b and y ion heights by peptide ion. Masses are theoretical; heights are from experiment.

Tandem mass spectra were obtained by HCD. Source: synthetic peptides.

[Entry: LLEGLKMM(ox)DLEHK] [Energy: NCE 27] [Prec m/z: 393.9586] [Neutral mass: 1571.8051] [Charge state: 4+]
"mz","relative abundance","Annotation"
"609.305","1000","y(10)++"
"673.826","523","y(11)++"
"524.252","344","y(8)++"
"284.172","272","y(2)"
"263.653","219","y(4)++"
"641.325","214","y(5)"
"526.298","202","y(4)"
"227.175","196","b(2)"
"413.214","193","y(3)"
"919.401","135","y(7)"
"487.248","116","y(12)+++"
"460.204","116","y(7)++"
"147.113","107","y(1)"
"406.539","78","y(10)+++"
"788.361","73","y(6)"
"580.794","70","y(9)++"
"1047.496","40","y(8)"
"142.589","32","y(2)++"
"321.166","27","y(5)++"
"449.553","27","y(11)+++"
"394.684","17","y(6)++"
"393.233","9","b(7)++"
END

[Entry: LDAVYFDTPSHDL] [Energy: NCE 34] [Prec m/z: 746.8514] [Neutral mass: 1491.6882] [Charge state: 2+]
"mz","relative abundance","Annotation"
"300.155","1000","b(3)"
"229.118","957","b(2)"
"568.273","638","y(5)"
"384.188","372","y(3)"
"1094.479","264","y(9)"
"669.320","253","y(6)"
"931.416","191","y(8)"
"784.347","114","y(7)"
"471.220","90","y(4)"
"399.224","74","b(4)"
"1193.547","39","y(10)"
"1264.584","29","y(11)"
"1379.611","20","y(12)"
"247.129","12","y(2)"
"1246.574","8","b(11)"
"562.287","7","b(5)"
"132.102","5","y(1)"
END

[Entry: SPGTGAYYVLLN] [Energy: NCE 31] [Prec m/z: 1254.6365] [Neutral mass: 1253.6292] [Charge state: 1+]
"mz","relative abundance","Annotation"
"896.415","1000","b(9)"
"797.346","896","b(8)"
"634.283","874","b(7)"
"471.220","623","b(6)"
"1009.499","351","b(10)"
"400.183","188","b(5)"
"343.161","185","b(4)"
"246.145","102","y(2)"
"185.092","101","b(2)"
"242.114","95","b(3)"
"1122.583","65","b(11)"
"133.061","60","y(1)"
"359.229","44","y(3)"
END

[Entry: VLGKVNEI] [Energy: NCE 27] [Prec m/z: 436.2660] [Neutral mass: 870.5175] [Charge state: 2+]
"mz","relative abundance","Annotation"
"659.372","1000","y(6)"
"772.456","386","y(7)"
"213.160","209","b(2)"
"740.430","107","b(7)"
"132.102","94","y(1)"
"398.276","64","b(4)"
"375.187","43","y(3)"
"474.256","31","y(4)"
"386.732","29","y(7)++"
"611.388","27","b(6)"
"602.351","26","y(5)"
"261.145","17","y(2)"
"497.345","17","b(5)"
"370.719","12","b(7)++"
"270.181","6","b(3)"
"306.197","3","b(6)++"
END

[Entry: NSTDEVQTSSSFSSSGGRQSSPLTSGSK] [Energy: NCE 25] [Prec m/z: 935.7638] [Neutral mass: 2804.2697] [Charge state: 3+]
"mz","relative abundance","Annotation"
"1080.512","1000","y(22)++"
"1016.483","718","y(21)++"
"965.959","450","y(20)++"
"1130.046","414","y(23)++"
"1252.081","249","y(25)++"
"922.443","240","y(19)++"
"1194.567","208","y(24)++"
"202.082","184","b(2)"
"1302.605","176","y(26)++"
"878.927","149","y(18)++"
"547.199","144","b(5)"
"761.876","123","y(16)++"
"418.157","108","b(4)"
"646.268","86","b(6)"
"835.411","78","y(17)++"
"689.383","53","y(7)"
"631.328","50","y(13)++"
"303.130","46","b(3)"
"378.198","38","y(4)"
"774.326","37","b(7)"
"479.246","35","y(5)"
END